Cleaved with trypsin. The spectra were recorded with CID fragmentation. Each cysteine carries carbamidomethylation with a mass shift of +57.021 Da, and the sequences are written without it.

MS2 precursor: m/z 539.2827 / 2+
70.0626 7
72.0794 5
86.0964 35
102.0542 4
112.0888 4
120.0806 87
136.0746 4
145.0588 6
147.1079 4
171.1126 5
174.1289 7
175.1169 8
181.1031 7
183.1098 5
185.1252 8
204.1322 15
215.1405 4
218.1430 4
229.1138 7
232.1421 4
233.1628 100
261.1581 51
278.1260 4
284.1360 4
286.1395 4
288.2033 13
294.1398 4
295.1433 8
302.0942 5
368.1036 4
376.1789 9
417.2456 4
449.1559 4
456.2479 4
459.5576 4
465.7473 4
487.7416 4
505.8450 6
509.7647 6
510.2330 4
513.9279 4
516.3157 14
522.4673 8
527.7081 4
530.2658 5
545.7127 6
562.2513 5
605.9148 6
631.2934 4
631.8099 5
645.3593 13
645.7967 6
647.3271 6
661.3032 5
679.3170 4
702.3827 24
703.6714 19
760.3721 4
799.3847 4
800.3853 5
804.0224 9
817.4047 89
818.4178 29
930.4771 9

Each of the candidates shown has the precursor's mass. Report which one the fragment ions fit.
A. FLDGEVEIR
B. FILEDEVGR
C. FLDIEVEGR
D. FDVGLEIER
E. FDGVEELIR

It is A, FLDGEVEIR. Matching the b and y ions to the spectrum gives 11 for A, 6 for B, 7 for C, 4 for D and 4 for E.

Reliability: 99%
Matched peaks: y(1) +R at 175.1169, y(2) +I at 288.2033, y(3) +E at 417.2456, y(4) +V at 516.3157, y(5) +E at 645.3593, y(6) +G at 702.3827, y(7) +D at 817.4047, y(8) +L at 930.4771, y(8)^2 at 465.7473, b(2) +FL at 261.1581, b(5) +DGE at 562.2513, y(7)-18 at 799.3847, y(7)-17 at 800.3853, a(2) at 233.1628, int. LDG at 286.1395, Imm-V at 72.0794, Imm-L/I at 86.0964, Imm-E at 102.0542, Imm-F at 120.0806